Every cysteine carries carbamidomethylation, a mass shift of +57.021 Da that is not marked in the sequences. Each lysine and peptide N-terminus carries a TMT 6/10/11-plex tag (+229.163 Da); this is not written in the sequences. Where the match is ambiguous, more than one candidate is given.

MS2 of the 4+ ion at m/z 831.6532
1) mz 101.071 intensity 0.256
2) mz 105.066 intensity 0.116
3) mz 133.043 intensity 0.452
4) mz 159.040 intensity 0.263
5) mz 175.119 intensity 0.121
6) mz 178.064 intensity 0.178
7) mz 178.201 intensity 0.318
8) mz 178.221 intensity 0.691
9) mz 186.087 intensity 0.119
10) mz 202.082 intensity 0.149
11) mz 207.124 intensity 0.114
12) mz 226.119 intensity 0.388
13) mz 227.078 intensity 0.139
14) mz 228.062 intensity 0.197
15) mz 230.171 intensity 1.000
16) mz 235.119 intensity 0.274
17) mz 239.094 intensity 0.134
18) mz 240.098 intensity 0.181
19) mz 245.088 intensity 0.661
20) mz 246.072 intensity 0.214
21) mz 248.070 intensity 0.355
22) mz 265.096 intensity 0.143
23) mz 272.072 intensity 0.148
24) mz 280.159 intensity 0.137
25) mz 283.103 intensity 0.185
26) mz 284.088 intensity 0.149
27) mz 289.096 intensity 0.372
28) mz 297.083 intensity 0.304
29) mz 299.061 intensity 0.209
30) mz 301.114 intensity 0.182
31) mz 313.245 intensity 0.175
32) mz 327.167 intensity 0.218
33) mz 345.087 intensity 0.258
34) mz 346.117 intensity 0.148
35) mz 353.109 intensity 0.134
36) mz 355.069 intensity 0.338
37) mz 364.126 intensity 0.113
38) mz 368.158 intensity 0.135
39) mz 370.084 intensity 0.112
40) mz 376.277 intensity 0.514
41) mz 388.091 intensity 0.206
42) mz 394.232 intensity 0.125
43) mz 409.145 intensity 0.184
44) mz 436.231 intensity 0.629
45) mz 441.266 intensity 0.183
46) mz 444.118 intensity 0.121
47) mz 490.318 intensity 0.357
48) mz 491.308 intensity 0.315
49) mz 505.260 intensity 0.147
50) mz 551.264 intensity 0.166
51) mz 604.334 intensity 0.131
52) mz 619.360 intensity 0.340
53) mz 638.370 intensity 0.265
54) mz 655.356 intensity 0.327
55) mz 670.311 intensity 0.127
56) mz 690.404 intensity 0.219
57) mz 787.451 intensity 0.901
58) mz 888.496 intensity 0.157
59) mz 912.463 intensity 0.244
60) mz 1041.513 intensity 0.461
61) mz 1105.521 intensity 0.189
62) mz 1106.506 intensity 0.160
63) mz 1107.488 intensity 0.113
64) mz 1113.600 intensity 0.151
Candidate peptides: {"M[Oxidation]QVDQEEPHTEEQQQQPQTPAENK": 0.90}
Chemical formula: C132[13C]8H221N37[15N]2O52S
Error: +1.8 ppm
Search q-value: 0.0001
Protein match: Heat shock 70 kDa protein 4 (Hspa4, Q61316)
Position in protein: 522-545
Species: Mus musculus
Residues the ladder does not order: M1-Q2, D4-E7, P8-H9, T10-Q16, P17-Q18
Labelled peaks:
tag ion: 230.171
y5+: 787.451
y1+: 376.277
y2+: 490.318
y3+: 619.360
imm Q: 101.071
b6-CH4SO+: 912.463
y4+: 690.404
internal PQT: 327.167
b7+: 1105.521
b2-CH4SO+: 441.266
y6+: 888.496
y8+: 1113.600
b2+: 505.260
internal HTE: 368.158
b3+: 604.334
b9++: 670.311
y5++: 394.232

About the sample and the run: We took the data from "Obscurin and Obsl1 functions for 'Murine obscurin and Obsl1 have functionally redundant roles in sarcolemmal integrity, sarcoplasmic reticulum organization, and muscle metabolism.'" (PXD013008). Organism(s): Mus musculus. The sample: run type: fraction series; material: tibialis anterior muscle. The enzyme used for digestion was trypsin. Instrument = LTQ Orbitrap Elite; fragmentation = HCD.